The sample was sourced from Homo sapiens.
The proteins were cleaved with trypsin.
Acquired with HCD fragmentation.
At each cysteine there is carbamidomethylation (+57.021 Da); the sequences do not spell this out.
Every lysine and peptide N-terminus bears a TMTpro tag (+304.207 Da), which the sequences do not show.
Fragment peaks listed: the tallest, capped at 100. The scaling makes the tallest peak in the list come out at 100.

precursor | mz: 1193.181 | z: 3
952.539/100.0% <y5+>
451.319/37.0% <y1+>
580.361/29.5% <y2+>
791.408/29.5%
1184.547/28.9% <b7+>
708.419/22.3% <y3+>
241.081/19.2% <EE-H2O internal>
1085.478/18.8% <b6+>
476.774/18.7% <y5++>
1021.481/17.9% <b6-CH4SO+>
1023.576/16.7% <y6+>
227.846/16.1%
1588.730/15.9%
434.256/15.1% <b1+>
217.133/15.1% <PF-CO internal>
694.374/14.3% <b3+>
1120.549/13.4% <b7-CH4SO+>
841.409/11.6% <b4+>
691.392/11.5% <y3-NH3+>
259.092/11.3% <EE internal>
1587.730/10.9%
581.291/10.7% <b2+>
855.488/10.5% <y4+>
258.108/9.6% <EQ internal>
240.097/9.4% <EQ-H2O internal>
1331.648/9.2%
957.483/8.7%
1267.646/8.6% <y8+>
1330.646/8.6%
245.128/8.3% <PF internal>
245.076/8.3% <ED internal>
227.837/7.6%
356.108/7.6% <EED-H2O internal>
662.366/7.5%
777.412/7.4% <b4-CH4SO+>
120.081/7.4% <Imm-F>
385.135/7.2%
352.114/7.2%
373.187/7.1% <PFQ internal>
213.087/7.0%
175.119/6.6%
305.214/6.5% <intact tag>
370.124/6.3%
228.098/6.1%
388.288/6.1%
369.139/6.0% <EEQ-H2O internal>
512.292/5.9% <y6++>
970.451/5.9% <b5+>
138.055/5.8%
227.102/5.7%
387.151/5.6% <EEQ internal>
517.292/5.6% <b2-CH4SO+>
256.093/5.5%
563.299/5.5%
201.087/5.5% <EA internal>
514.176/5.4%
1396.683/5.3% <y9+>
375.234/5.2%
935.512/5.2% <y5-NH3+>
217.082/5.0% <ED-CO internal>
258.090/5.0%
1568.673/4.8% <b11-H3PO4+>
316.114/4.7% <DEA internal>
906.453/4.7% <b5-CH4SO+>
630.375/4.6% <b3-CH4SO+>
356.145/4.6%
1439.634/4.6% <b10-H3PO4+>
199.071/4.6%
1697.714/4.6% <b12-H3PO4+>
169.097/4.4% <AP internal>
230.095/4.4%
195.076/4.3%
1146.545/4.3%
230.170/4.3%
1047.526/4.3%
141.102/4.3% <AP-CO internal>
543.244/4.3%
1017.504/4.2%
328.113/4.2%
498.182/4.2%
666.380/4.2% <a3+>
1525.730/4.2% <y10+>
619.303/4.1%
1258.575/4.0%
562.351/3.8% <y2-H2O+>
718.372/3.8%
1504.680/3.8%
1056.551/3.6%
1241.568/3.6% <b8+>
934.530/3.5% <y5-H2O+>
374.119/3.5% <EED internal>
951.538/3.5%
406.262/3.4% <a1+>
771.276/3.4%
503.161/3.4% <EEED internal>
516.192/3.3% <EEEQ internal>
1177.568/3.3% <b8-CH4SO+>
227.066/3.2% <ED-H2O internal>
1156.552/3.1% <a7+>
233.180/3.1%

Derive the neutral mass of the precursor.
The neutral mass is 3576.521 Da, from (m/z − 1.00728) × 3.

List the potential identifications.
EM[Oxidation]LM[Oxidation]EDVGS[Phospho]EEEQEEEDEAPFQEK
Confidence: 99%

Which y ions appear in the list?
y1, y2, y3, y4, y5, y6, y8, y9 and y10.